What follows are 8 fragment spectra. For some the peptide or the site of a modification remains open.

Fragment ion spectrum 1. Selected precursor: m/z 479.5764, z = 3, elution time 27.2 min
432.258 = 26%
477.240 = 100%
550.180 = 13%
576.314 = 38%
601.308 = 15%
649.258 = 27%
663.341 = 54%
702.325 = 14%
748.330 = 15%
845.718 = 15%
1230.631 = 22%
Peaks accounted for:
477.24 → y5
576.31 → y6
649.26 → b6
748.33 → b7
550.18 → b5
Match: SSVHDVVLVGGSTR with an aluminium ion in place of three protons (+23.958 Da); the site is not settled (prob. 40%)
Neutral mass: 1435.707 Da

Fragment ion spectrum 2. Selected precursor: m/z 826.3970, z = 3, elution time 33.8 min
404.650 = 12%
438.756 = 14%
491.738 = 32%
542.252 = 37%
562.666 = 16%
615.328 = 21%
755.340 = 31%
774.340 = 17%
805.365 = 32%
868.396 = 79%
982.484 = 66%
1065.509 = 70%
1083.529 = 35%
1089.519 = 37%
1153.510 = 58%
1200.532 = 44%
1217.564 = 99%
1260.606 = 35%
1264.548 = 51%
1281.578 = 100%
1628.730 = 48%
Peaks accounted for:
1281.58 → y10
1217.56 → y10-CH4SO
1065.51 → b10-H2O
982.48 → b9
1153.51 → y9
1264.55 → y10-NH3
1083.53 → b10
805.37 → y13^2+
491.74 → b9^2+
755.34 → b7
Match: FLGHNGEINTIQGNLNW[Dioxidation]M[Oxidation]QSR (prob. 35%)
Neutral mass: 2476.169 Da

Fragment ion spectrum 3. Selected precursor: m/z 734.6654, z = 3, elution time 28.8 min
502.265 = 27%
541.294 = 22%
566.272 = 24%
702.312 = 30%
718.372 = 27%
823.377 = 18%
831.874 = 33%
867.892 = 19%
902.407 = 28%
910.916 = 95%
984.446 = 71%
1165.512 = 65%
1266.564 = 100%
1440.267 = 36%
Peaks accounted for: -
Match: unknown
Neutral mass: 2200.974 Da

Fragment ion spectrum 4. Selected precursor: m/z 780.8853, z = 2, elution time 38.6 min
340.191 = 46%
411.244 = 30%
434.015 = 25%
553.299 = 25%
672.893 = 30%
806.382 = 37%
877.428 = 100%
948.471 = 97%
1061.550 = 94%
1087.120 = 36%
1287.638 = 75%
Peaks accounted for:
877.43 → y7
948.47 → y8
1061.55 → y9
1287.64 → y11
340.19 → int(PEL)
806.38 → y6
553.30 → int(PELAAA)
Match: WSPELAAAC[Carbamidomethyl]E[Methyl]VWK (prob. 35%)
Neutral mass: 1559.756 Da

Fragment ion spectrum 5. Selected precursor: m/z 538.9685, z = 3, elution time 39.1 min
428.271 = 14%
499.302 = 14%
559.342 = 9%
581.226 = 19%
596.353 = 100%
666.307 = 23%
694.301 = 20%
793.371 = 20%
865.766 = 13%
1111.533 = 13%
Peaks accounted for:
596.35 → y6
666.31 → a7
793.37 → b8
694.30 → b7
499.30 → y5
Match: ALEGADLVIIPAGVPR with an aluminium ion in place of three protons (+23.958 Da) (unlocalised) (prob. 40%)
Neutral mass: 1613.884 Da

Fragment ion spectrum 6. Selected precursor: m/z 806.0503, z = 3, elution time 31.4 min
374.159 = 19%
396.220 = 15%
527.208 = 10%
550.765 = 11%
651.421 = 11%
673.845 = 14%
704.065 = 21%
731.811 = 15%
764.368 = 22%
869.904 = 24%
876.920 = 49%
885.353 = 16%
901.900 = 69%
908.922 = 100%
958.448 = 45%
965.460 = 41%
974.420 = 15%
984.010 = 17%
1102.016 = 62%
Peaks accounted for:
908.92 → y18^2+
1102.02 → y21^2+
876.92 → y18-CH4SO^2+
965.46 → y19^2+
885.35 → y8
731.81 → y14^2+
673.85 → b13-NH3^2+
Match: NVC[Carbamidomethyl]IIPVSAHGTNPASAAM[Oxidation]C[Propionamide]GMK (prob. 20%) / NVC[Carbamidomethyl]IIPVSAHGTNPASAAMC[Propionamide]GM[Oxidation]K (prob. 10%)
Neutral mass: 2415.129 Da

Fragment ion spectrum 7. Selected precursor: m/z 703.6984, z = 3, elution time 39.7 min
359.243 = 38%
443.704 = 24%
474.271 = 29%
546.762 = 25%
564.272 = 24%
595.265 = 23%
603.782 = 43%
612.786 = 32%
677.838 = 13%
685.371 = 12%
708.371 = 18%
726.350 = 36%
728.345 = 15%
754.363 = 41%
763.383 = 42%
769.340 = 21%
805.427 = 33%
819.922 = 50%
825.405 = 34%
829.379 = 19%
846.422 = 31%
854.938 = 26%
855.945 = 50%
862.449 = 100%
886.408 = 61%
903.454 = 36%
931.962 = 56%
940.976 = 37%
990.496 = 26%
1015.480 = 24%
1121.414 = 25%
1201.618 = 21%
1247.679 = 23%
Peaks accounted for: -
Match: unknown
Neutral mass: 2108.073 Da

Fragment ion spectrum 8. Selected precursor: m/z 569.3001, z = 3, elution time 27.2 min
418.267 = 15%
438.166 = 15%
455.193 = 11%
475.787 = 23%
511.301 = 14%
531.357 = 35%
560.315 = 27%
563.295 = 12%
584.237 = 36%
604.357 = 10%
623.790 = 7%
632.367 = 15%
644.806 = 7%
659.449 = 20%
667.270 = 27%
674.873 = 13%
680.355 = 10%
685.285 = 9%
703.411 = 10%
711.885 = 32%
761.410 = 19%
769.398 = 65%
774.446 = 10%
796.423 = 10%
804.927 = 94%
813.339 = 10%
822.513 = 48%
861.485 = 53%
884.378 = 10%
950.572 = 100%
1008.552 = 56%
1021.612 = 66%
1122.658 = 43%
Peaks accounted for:
950.57 → y9
804.93 → y16^2+
1021.61 → y10
769.40 → y15^2+
822.51 → y7
1122.66 → y11
584.24 → b6
531.36 → y5
711.89 → y14^2+
667.27 → b7-H2O
475.79 → y9^2+
659.45 → y6
418.27 → y4
438.17 → b5-NH3
511.30 → y10^2+
674.87 → y13-NH3^2+
563.30 → parent-H2O^3+
455.19 → b5
813.34 → b9
884.38 → b10
685.29 → b7
644.81 → b13^2+
Match: PADGNETAGAYKIAVTK (prob. 99%)
PTMs: none
Bond coverage: 12 of 16
Neutral mass: 1704.878 Da

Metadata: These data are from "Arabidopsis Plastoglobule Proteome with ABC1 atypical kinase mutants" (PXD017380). This sample is of Arabidopsis thaliana origin. enzyme=trypsin. Instrument of acquisition: Q Exactive.